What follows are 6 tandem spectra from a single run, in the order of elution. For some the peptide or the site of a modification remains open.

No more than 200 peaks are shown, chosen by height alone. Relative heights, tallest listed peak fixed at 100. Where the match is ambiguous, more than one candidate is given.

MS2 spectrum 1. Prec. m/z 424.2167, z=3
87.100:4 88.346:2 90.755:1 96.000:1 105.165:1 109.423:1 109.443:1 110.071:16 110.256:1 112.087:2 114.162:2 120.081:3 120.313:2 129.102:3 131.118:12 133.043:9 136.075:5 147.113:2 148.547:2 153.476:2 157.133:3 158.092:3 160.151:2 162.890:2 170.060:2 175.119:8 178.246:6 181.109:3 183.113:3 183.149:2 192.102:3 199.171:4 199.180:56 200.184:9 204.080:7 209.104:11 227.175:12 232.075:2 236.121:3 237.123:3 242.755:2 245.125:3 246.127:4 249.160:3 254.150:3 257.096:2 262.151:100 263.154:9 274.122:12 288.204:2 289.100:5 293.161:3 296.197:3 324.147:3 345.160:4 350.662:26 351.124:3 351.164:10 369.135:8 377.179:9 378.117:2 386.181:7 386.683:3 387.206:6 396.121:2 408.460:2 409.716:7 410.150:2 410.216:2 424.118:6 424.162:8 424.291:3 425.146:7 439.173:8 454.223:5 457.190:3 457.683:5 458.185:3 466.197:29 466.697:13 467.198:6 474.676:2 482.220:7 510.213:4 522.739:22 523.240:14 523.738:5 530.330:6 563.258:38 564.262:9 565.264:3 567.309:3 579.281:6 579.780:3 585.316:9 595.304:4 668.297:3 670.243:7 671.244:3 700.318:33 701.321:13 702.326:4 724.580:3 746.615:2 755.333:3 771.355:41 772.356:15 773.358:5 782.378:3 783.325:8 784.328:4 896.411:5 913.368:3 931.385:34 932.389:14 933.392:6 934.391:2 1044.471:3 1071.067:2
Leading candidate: ILLC(cam)AHWDSR
Estimated probability: 99%
Elemental formula: C56H87N17O15S
Identified fragments: 175.119 is y1, 262.151 is y2, 377.179 is y3, 563.258 is y4, 700.318 is y5, 350.662 is y5^2, 771.355 is y6, 386.181 is y6^2, 931.385 is y7, 466.197 is y7^2, 1044.471 is y8, 522.739 is y8^2, 579.281 is y9^2, 227.175 is b2, 158.092 is y1-NH3, 245.125 is y2-NH3, 913.368 is y7-H2O, 457.190 is y7-H2O^2, 457.683 is y7-NH3^2, 199.180 is a2, 181.109 is internal AH-CO, 204.080 is internal C(cam)A-CO, 209.104 is internal AH, 232.075 is internal C(cam)A, 246.127 is internal LC(cam)-CO, 274.122 is internal LC(cam), 324.147 is internal HW, 345.160 is internal LC(cam)A, 369.135 is internal C(cam)AH, 387.206 is internal LLC(cam), 439.173 is internal HWD, 482.220 is internal LC(cam)AH, 510.213 is internal AHWD, 110.071 is imm H, 112.087 is imm R-NH3, 133.043 is imm C(cam), 200.184 is a2 isotope, 263.154 is y2 isotope, 351.164 is y5^2 isotope, 386.683 is y6^2 isotope, 458.185 is y7-NH3^2 isotope, 466.697 is y7^2 isotope, 467.198 is y7^2 2nd isotope, 523.240 is y8^2 isotope, 523.738 is y8^2 2nd isotope, 564.262 is y4 isotope, 565.264 is y4 2nd isotope, 579.780 is y9^2 isotope, 701.321 is y5 isotope, 702.326 is y5 2nd isotope, 772.356 is y6 isotope, 773.358 is y6 2nd isotope, 932.389 is y7 isotope, 933.392 is y7 2nd isotope, 934.391 is y7 3rd isotope

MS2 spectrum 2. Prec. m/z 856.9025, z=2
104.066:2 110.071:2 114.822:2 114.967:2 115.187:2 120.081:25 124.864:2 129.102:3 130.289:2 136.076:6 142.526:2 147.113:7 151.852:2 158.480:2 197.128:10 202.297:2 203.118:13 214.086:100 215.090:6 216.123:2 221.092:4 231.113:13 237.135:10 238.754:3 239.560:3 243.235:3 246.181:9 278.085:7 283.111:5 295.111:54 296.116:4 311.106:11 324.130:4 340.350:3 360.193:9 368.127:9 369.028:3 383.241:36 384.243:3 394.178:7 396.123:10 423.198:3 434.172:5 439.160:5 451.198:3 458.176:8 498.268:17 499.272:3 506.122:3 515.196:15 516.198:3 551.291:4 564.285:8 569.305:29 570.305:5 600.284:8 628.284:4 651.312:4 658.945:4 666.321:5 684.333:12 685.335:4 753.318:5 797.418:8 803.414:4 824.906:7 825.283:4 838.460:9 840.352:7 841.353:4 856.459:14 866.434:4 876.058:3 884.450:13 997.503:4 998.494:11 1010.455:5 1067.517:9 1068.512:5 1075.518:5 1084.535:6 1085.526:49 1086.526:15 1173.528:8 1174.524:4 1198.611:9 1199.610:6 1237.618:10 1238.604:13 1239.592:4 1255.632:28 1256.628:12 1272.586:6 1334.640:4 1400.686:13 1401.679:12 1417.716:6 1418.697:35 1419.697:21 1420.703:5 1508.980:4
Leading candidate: FM(ox)YGLSNSLDAN(deam)HVK
Estimated probability: 99%
Elemental formula: C75H113N19O25S
Identified fragments: 147.113 is y1, 246.181 is y2, 383.241 is y3, 498.268 is y4, 569.305 is y5, 684.333 is y6, 797.418 is y7, 884.450 is y8, 998.494 is y9, 1085.526 is y10, 1198.611 is y11, 1255.632 is y12, 1418.697 is y13, 295.111 is b2, 458.176 is b3, 515.196 is b4, 628.284 is b5, 129.102 is y1-H2O, 666.321 is y6-H2O, 866.434 is y8-H2O, 1067.517 is y10-H2O, 1237.618 is y12-H2O, 1238.604 is y12-NH3, 1400.686 is y13-H2O, 231.113 is b2-CH4SO, 394.178 is b3-CH4SO, 451.198 is b4-CH4SO, 564.285 is b5-CH4SO, 651.312 is b6-CH4SO, 600.284 is a5, 824.906 is precursor-CH4SO^2, 221.092 is internal YG, 237.135 is internal HV, 283.111 is internal M(ox)Y-CO, 311.106 is internal M(ox)Y, 324.130 is internal AN(deam)H, 368.127 is internal M(ox)YG, 423.198 is internal AN(deam)HV, 439.160 is internal DAN(deam)H, 110.071 is imm H, 120.081 is imm F, 136.076 is imm Y, 296.116 is b2 isotope, 384.243 is y3 isotope, 499.272 is y4 isotope, 516.198 is b4 isotope, 570.305 is y5 isotope, 685.335 is y6 isotope, 1068.512 is y10-H2O isotope, 1086.526 is y10 isotope, 1199.610 is y11 isotope, 1256.628 is y12 isotope, 1401.679 is y13-H2O isotope, 1419.697 is y13 isotope, 1420.703 is y13 2nd isotope

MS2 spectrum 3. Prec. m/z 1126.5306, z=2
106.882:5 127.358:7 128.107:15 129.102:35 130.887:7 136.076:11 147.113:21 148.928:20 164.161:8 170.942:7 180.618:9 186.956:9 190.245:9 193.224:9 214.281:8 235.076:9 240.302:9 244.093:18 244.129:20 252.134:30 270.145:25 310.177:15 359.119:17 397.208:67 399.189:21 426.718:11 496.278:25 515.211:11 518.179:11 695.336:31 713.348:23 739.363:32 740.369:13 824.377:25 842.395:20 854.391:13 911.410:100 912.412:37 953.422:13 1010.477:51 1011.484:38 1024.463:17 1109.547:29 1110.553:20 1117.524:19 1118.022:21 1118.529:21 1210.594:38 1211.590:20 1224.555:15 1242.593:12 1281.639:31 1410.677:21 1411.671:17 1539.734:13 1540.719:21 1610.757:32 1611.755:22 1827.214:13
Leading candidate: (ac)-LNEDKAEEATVVGDNEVSYK
Estimated probability: 90%
Elemental formula: C95H150N24O39
Identified fragments: 147.113 is y1, 310.177 is y2, 397.208 is y3, 496.278 is y4, 739.363 is y6, 854.391 is y7, 911.410 is y8, 1010.477 is y9, 1109.547 is y10, 1210.594 is y11, 1281.639 is y12, 1410.677 is y13, 1539.734 is y14, 1610.757 is y15, 270.145 is b2, 399.189 is b3, 713.348 is b6, 842.395 is b7, 1242.593 is b11, 129.102 is y1-H2O, 252.134 is b2-H2O, 695.336 is b6-H2O, 824.377 is b7-H2O, 953.422 is b8-H2O, 1024.463 is b9-H2O, 128.107 is a1, 1117.524 is precursor-H2O^2, 244.093 is internal NE, 244.129 is internal DK, 359.119 is internal NED, 136.076 is imm Y, 740.369 is y6 isotope, 912.412 is y8 isotope, 1011.484 is y9 isotope, 1110.553 is y10 isotope, 1118.022 is precursor-H2O^2 isotope, 1118.529 is precursor-H2O^2 2nd isotope, 1211.590 is y11 isotope, 1411.671 is y13 isotope, 1611.755 is y15 isotope

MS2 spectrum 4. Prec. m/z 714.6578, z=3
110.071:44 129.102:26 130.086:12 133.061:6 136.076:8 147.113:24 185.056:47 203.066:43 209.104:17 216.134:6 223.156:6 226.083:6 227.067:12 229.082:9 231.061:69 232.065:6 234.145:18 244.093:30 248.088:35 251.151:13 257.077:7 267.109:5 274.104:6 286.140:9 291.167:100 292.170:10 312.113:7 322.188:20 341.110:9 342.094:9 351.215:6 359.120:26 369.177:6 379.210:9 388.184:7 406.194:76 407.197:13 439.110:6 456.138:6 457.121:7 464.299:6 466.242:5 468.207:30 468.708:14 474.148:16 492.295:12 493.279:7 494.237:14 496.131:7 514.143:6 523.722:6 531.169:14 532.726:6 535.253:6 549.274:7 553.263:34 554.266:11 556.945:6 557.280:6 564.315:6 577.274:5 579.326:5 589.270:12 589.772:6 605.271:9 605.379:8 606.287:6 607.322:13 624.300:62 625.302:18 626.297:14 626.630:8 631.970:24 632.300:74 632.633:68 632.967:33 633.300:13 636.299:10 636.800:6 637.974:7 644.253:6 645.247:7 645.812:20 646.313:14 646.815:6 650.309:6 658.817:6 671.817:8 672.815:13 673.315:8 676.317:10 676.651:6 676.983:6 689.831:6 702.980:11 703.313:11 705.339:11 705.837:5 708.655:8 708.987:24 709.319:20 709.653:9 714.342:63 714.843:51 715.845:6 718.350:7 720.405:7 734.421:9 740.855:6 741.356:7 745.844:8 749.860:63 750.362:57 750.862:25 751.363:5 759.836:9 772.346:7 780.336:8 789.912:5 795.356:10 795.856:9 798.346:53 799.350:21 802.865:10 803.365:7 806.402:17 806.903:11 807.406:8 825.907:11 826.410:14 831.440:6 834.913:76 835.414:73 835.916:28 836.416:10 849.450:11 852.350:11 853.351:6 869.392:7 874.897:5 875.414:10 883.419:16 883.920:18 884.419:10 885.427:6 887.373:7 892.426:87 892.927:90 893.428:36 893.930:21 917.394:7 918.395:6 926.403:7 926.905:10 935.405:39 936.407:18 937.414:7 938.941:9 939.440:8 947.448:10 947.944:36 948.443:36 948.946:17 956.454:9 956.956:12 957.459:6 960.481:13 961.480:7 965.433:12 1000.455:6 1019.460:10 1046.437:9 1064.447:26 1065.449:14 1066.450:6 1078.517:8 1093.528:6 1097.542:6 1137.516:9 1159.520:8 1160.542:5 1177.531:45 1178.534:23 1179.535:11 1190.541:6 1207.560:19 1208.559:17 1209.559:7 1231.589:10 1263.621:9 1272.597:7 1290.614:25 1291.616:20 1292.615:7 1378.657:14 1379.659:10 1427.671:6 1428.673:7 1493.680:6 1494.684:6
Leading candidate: not identified

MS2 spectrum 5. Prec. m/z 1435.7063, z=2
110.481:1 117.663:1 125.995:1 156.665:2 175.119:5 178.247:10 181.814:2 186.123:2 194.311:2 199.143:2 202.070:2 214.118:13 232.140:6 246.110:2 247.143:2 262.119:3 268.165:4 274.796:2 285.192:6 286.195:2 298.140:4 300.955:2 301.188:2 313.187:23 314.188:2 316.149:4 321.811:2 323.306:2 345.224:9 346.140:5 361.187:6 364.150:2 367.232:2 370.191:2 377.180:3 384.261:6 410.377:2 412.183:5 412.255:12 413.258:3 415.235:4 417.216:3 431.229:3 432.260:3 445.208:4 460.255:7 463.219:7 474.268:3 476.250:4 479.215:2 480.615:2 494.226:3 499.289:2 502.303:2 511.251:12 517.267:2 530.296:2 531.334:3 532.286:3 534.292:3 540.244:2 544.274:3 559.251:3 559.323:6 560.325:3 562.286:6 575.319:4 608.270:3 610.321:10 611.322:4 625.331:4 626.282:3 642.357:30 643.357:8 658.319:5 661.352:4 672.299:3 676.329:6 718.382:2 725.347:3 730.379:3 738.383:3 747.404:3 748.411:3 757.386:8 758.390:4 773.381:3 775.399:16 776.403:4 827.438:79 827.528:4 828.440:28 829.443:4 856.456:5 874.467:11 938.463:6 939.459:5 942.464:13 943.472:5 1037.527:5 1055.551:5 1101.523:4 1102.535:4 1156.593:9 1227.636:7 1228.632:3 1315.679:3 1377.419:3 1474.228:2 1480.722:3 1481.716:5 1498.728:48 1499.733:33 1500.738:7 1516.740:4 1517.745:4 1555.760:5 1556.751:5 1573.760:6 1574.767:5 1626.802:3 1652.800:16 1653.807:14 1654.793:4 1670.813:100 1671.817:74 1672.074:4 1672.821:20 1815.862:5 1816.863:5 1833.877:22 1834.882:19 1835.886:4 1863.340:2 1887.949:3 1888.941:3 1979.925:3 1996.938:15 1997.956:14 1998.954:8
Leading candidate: GGVVVFSEVYYPGW(ox)SATIDGQPAELGR
Estimated probability: 75%
Identified fragments: 175.119 is y1, 232.140 is y2, 345.224 is y3, 474.268 is y4, 642.357 is y6, 827.438 is y8, 942.464 is y9, 1055.551 is y10, 1156.593 is y11, 1227.636 is y12, 1516.740 is y14, 1573.760 is y15, 1670.813 is y16, 1833.877 is y17, 1996.938 is y18, 214.118 is b3, 313.187 is b4, 412.255 is b5, 559.323 is b6, 775.399 is b8, 874.467 is b9, 1037.527 is b10, 1815.862 is b17, 625.331 is y6-NH3, 1498.728 is y14-H2O, 1555.760 is y15-H2O, 1652.800 is y16-H2O, 1979.925 is y18-NH3, 757.386 is b8-H2O, 856.456 is b9-H2O, 186.123 is a3, 285.192 is a4, 384.261 is a5, 747.404 is a8, 199.143 is internal VV, 247.143 is internal VF, 298.140 is internal PAE, 316.149 is internal SEV, 346.140 is internal FSE-H2O, 364.150 is internal FSE, 463.219 is internal VFSE, 479.215 is internal SEVY, 286.195 is a4 isotope, 314.188 is b4 isotope, 413.258 is b5 isotope, 560.325 is b6 isotope, 643.357 is y6 isotope, 758.390 is b8-H2O isotope, 776.403 is b8 isotope, 828.440 is y8 isotope, 829.443 is y8 2nd isotope, 943.472 is y9 isotope, 1228.632 is y12 isotope, 1499.733 is y14-H2O isotope, 1500.738 is y14-H2O 2nd isotope, 1517.745 is y14 isotope, 1556.751 is y15-H2O isotope, 1574.767 is y15 isotope, 1653.807 is y16-H2O isotope, 1671.817 is y16 isotope, 1672.821 is y16 2nd isotope, 1816.863 is b17 isotope, 1834.882 is y17 isotope, 1835.886 is y17 2nd isotope, 1997.956 is y18 isotope, 1998.954 is y18 2nd isotope

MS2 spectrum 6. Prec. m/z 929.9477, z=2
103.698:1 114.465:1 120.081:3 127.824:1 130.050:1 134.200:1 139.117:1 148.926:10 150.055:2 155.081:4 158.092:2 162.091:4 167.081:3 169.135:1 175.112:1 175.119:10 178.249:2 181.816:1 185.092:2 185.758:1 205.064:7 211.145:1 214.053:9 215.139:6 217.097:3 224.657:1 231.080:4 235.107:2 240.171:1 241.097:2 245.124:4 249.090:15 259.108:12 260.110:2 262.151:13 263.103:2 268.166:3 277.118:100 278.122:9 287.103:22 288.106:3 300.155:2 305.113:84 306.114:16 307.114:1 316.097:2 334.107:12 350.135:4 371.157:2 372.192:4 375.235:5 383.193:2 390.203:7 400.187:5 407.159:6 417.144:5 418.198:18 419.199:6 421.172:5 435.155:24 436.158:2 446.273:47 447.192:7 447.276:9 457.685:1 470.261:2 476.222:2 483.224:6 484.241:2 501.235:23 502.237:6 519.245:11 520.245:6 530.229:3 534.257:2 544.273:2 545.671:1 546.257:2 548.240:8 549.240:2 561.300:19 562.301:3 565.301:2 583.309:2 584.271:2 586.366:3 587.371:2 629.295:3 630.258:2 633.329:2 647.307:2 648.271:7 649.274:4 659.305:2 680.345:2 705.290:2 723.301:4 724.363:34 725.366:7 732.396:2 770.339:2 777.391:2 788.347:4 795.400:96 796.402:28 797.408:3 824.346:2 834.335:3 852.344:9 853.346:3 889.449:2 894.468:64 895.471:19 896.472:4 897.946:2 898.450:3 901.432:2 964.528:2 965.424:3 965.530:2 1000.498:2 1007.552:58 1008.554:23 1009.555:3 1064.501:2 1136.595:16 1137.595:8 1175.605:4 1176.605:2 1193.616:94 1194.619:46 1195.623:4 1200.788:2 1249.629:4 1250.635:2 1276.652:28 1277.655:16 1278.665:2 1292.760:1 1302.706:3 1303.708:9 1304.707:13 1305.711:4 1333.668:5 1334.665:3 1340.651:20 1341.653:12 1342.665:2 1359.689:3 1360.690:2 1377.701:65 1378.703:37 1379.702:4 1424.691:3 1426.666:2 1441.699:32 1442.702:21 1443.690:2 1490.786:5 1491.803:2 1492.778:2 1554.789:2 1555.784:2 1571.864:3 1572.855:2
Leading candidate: (ac)-DFITM(ox)GELVAYDAISR
Estimated probability: 70%
Identified fragments: 175.119 is y1, 262.151 is y2, 375.235 is y3, 446.273 is y4, 561.300 is y5, 724.363 is y6, 795.400 is y7, 894.468 is y8, 1007.552 is y9, 1136.595 is y10, 1193.616 is y11, 1340.651 is y12, 1441.699 is y13, 1554.789 is y14, 305.113 is b2, 418.198 is b3, 519.245 is b4, 723.301 is b6, 852.344 is b7, 965.424 is b8, 1064.501 is b9, 158.092 is y1-NH3, 245.124 is y2-NH3, 544.273 is y5-NH3, 777.391 is y7-H2O, 1175.605 is y11-H2O, 1276.652 is y12-CH4SO, 1377.701 is y13-CH4SO, 1490.786 is y14-CH4SO, 287.103 is b2-H2O, 400.187 is b3-H2O, 501.235 is b4-H2O, 648.271 is b5-H2O, 659.305 is b6-CH4SO, 705.290 is b6-H2O, 788.347 is b7-CH4SO, 834.335 is b7-H2O, 901.432 is b8-CH4SO, 1000.498 is b9-CH4SO, 130.050 is a1, 277.118 is a2, 390.203 is a3, 824.346 is a7, 897.946 is precursor-CH4SO^2, 205.064 is internal M(ox)G, 215.139 is internal IT, 231.080 is internal TM(ox)-H2O, 235.107 is internal AY, 249.090 is internal TM(ox), 300.155 is internal GEL, 306.114 is internal TM(ox)G, 316.097 is internal M(ox)GE-H2O, 334.107 is internal M(ox)GE, 350.135 is internal AYD, 419.199 is internal ITM(ox)G, 421.172 is internal AYDA, 435.155 is internal TM(ox)GE, 447.192 is internal M(ox)GEL, 120.081 is imm F, 278.122 is a2 isotope, 288.106 is b2-H2O isotope, 307.114 is internal TM(ox)G isotope, 436.158 is internal TM(ox)GE isotope, 447.276 is y4 isotope, 502.237 is b4-H2O isotope, 520.245 is b4 isotope, 562.301 is y5 isotope, 649.274 is b5-H2O isotope, 725.366 is y6 isotope, 796.402 is y7 isotope, 797.408 is y7 2nd isotope, 853.346 is b7 isotope, 895.471 is y8 isotope, 896.472 is y8 2nd isotope, 898.450 is precursor-CH4SO^2 isotope, 1008.554 is y9 isotope, 1009.555 is y9 2nd isotope, 1137.595 is y10 isotope, 1176.605 is y11-H2O isotope, 1194.619 is y11 isotope, 1195.623 is y11 2nd isotope, 1277.655 is y12-CH4SO isotope, 1278.665 is y12-CH4SO 2nd isotope, 1341.653 is y12 isotope, 1342.665 is y12 2nd isotope, 1378.703 is y13-CH4SO isotope, 1379.702 is y13-CH4SO 2nd isotope, 1442.702 is y13 isotope, 1555.784 is y14 isotope

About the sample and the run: The sample was prepared from Prevotella intermedia ATCC 25611 = DSM 20706. Experimental condition: strain: ATCC 25611. Digestion protease: trypsin. Acquired on Orbitrap Fusion Lumos.